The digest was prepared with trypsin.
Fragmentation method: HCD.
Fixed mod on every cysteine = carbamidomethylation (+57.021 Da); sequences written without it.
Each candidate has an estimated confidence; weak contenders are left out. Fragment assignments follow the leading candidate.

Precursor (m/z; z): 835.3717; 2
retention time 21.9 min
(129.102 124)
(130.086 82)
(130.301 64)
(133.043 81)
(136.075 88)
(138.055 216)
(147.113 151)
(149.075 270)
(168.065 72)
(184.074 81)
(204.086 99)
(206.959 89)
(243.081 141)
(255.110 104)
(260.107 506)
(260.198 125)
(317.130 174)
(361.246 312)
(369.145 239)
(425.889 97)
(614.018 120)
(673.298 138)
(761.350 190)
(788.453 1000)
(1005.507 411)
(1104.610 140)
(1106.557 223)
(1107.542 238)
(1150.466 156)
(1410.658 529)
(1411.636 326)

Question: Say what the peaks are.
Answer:
- 147.113: y1
- 260.198: y2
- 361.246: y3
- 788.453: y8
- 1005.507: y10
- 1106.557: y11
- 1410.658: y14
- 260.107: b2
- 317.130: b3
- 129.102: y1-H2O
- 130.086: y1-NH3
- 761.350: y15-NH3(2+)
- 243.081: b2-NH3
- 133.043: immonium C(cam)

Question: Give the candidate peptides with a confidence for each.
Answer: MQGSCTGCPSSGVTLK [secure]

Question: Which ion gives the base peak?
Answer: Ion: y8. m/z: 788.453. Corresponds to the last 8 residues (PSSGVTLK), charge 1+.